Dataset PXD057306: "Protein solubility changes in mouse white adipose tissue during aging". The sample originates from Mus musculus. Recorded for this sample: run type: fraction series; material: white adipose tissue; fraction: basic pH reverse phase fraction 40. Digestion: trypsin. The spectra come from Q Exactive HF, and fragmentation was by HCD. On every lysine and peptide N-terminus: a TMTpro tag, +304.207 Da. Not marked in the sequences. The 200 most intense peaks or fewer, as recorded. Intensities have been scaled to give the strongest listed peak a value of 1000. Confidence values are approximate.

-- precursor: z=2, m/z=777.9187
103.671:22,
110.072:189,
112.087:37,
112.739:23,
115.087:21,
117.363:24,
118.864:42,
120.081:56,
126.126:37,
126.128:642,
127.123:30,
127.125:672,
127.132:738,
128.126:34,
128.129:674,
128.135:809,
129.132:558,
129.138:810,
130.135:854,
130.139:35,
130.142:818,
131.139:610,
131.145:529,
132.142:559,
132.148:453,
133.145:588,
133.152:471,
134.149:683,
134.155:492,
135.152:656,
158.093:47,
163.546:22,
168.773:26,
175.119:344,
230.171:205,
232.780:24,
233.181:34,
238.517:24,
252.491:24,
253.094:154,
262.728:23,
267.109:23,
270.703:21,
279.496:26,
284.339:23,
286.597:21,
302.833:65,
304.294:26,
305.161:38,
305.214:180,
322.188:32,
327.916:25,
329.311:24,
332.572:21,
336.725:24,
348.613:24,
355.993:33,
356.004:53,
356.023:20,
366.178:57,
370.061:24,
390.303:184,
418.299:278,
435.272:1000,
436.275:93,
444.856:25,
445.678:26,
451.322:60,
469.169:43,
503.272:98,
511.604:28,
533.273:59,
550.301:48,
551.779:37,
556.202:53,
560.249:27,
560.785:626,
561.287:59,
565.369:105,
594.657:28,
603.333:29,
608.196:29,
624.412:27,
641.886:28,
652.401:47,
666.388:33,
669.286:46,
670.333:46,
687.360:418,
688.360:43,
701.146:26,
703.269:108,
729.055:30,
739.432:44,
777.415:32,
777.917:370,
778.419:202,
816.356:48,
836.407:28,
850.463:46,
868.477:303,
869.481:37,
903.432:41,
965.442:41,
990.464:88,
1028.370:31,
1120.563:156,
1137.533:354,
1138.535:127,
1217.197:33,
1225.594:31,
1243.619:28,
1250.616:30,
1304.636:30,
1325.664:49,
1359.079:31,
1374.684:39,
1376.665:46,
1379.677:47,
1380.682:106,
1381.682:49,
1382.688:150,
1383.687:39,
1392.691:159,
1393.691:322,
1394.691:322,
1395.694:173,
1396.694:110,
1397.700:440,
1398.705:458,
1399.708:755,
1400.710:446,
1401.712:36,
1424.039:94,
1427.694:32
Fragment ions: [(175.119, "y1"), (322.188, "y2"), (435.272, "y3"), (550.301, "y4"), (687.360, "y5"), (903.432, "y7"), (990.464, "y8"), (1137.533, "y9"), (418.299, "b1"), (565.369, "b2"), (652.401, "b3"), (739.432, "b4"), (868.477, "b5"), (503.272, "b6²⁺"), (1120.563, "b7"), (560.785, "b7²⁺"), (158.093, "y1-NH3"), (305.161, "y2-NH3"), (533.273, "y4-NH3"), (670.333, "y5-NH3"), (850.463, "b5-H2O"), (551.779, "b7-H2O²⁺"), (390.303, "a1"), (624.412, "a3"), (777.917, "p²⁺"), (253.094, "int(HD)"), (267.109, "int(EH)"), (366.178, "int(HDI)"), (469.169, "int(SEHD)"), (110.072, "immonium H"), (112.087, "immonium R-NH3"), (120.081, "immonium F"), (305.214, "tag ion"), (126.126, "tag reporter"), (126.128, "tag reporter"), (127.123, "tag reporter"), (127.125, "tag reporter"), (127.132, "tag reporter"), (128.126, "tag reporter"), (128.129, "tag reporter"), (128.135, "tag reporter"), (129.132, "tag reporter"), (129.138, "tag reporter"), (130.135, "tag reporter"), (130.139, "tag reporter"), (130.142, "tag reporter"), (131.139, "tag reporter"), (131.145, "tag reporter"), (132.142, "tag reporter"), (132.148, "tag reporter"), (133.145, "tag reporter"), (133.152, "tag reporter"), (134.149, "tag reporter"), (134.155, "tag reporter"), (135.152, "tag reporter"), (436.275, "y3 13C"), (561.287, "b7²⁺ 13C"), (688.360, "y5 13C"), (778.419, "p²⁺ 13C"), (869.481, "b5 13C"), (1138.535, "y9 13C")]
Hits:
1) IFSSEHDIFR (secure)
PTMs: only the fixed ones; Share of listed intensity explained: 76%; Bond coverage: 9 of 9; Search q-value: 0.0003; From protein: Long-chain specific acyl-CoA dehydrogenase, mitochondrial (Acadl, P51174); Species: Mus musculus; Precursor neutral mass: 1553.823 Da; Residues whose order the peaks leave open: none